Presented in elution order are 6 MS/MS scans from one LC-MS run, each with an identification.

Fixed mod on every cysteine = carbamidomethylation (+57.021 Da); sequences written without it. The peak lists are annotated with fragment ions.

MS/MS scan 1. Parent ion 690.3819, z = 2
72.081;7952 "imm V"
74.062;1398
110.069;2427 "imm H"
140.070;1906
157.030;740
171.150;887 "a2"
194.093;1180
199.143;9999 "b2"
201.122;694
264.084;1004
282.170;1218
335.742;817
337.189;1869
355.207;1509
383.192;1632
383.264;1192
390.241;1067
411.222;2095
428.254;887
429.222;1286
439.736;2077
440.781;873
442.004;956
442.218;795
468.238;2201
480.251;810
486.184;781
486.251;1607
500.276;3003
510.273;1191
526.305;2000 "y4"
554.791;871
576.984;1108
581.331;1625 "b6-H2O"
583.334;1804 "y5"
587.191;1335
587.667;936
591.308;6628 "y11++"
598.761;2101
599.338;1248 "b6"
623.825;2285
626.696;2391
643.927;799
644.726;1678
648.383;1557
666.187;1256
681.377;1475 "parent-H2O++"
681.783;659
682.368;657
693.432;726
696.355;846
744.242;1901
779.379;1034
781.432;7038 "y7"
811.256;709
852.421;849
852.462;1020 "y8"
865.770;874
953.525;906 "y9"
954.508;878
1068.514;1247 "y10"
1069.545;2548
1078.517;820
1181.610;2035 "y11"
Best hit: VVIDTAPTGHTLR - very strong
Residues the ladder does not order: P7-T8, H10-R13

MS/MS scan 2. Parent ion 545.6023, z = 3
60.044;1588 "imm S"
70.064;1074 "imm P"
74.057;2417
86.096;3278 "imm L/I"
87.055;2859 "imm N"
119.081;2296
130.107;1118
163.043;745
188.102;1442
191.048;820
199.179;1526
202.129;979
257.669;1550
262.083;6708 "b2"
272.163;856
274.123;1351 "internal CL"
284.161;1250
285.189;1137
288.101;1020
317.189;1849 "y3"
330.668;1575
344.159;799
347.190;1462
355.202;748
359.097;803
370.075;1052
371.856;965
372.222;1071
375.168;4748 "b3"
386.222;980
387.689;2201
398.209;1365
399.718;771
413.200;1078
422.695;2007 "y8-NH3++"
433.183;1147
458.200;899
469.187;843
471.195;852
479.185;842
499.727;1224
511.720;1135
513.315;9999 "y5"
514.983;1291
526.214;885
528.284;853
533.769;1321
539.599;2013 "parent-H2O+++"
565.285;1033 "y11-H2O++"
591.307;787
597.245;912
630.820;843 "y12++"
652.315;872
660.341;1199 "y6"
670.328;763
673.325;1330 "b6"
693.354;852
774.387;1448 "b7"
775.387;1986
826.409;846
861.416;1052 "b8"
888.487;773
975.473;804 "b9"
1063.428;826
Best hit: TCLIANTSNM(+15.99)PVAAR - very strong
Residues the ladder does not order: T1-C2, I4-N6, P11-V12, A13-R15

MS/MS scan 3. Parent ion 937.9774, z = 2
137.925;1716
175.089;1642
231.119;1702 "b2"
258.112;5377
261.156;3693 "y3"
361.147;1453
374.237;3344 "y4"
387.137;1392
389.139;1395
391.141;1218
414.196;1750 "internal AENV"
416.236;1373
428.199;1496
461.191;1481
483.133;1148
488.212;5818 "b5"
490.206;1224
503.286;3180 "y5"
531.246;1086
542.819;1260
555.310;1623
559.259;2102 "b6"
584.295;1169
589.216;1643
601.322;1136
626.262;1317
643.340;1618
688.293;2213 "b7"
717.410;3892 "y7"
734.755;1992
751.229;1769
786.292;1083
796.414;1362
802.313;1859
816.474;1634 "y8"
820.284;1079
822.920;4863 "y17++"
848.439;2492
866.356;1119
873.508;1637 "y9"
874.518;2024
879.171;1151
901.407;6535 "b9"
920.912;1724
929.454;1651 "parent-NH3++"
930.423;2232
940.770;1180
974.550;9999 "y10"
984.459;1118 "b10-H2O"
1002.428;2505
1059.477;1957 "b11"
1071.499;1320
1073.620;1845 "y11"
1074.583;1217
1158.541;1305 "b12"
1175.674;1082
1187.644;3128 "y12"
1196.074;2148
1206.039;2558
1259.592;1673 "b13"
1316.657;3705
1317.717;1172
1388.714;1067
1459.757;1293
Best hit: VMADAAENVTGVTLELGGK - very strong
Residues the ladder does not order: V1-M2, A3-A5, G17-K19

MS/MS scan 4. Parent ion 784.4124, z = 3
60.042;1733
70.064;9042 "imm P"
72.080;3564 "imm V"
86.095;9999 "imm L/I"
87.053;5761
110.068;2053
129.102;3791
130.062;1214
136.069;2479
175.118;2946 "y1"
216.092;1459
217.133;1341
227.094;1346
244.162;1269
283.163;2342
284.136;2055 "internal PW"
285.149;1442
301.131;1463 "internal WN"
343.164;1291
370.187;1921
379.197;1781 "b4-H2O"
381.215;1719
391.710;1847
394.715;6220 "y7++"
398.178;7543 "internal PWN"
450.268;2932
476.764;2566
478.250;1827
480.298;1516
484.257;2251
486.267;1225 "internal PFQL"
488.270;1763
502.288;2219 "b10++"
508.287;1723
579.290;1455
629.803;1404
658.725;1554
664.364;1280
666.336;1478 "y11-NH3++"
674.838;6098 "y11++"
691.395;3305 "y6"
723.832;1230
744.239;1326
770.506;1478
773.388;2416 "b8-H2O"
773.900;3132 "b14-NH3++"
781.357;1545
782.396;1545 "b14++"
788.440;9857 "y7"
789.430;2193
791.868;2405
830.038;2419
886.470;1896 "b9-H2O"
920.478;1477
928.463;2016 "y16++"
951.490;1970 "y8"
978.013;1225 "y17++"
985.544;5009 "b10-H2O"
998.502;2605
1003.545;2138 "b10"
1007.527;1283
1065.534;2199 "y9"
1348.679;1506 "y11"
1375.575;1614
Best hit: EPLGVTGHIVPWNYPFQLAGR - strong
Residues the ladder does not order: E1-G4, T6-V10, P11-W12, F16-G20

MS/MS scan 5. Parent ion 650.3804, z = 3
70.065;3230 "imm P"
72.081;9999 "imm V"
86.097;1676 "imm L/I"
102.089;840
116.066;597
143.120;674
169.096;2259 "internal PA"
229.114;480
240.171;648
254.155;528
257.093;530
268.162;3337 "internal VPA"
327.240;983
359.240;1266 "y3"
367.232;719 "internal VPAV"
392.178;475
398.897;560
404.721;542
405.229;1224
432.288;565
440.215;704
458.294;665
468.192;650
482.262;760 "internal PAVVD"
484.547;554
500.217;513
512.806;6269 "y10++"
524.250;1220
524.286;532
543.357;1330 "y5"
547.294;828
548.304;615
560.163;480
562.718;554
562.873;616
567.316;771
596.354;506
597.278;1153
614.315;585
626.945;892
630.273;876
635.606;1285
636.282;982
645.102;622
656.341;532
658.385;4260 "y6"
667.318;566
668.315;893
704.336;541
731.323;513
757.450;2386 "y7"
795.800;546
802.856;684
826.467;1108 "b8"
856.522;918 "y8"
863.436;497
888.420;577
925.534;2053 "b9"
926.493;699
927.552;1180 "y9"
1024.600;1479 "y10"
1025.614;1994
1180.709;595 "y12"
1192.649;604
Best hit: VVLQDLTGVPAVVDLAALR - strong
Residues the ladder does not order: V1-T7, L15-A16, A17-R19

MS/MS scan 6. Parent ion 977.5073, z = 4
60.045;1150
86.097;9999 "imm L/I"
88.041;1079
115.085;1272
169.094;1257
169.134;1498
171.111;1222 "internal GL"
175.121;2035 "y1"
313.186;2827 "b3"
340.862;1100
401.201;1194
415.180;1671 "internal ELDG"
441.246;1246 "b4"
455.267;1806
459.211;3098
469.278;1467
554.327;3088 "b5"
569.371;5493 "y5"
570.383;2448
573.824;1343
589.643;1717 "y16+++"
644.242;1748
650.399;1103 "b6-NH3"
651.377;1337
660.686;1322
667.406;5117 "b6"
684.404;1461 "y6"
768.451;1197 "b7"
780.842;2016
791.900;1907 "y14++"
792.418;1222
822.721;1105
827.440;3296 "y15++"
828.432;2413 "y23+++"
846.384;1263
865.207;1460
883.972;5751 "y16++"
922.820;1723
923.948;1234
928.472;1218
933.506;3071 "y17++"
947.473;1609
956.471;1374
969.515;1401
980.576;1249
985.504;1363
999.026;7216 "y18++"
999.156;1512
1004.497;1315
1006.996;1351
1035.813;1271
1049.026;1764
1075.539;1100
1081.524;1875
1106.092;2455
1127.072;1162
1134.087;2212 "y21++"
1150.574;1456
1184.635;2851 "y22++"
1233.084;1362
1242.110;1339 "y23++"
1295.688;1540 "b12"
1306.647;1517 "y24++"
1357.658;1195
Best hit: VVNQLLTELDGLEDTGNVMVIAATNRPDMIDPALIR - strong
Residues the ladder does not order: V1-N3, E8-L12, G16-V18, A23-I30, P32-I35

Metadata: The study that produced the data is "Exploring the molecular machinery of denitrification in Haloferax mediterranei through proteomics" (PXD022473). The sample is from Haloferax mediterranei ATCC 33500. Experimental condition: strain: R-4 (ATCC 33500); material: membrane fraction (detergent micelles); genotype: wild type; treatment: anaerobic with 50 mM nitrate (denitrifying); time: 6 days anaerobic incubation; medium: 20% salt water with 0.5% yeast extract; extract: Triton X-100 solubilised membrane proteins; method: reversed-phase peptide LC, positive ESI QTOF, Auto MS/MS. The protease used was trypsin. The experiment used CID for fragmentation.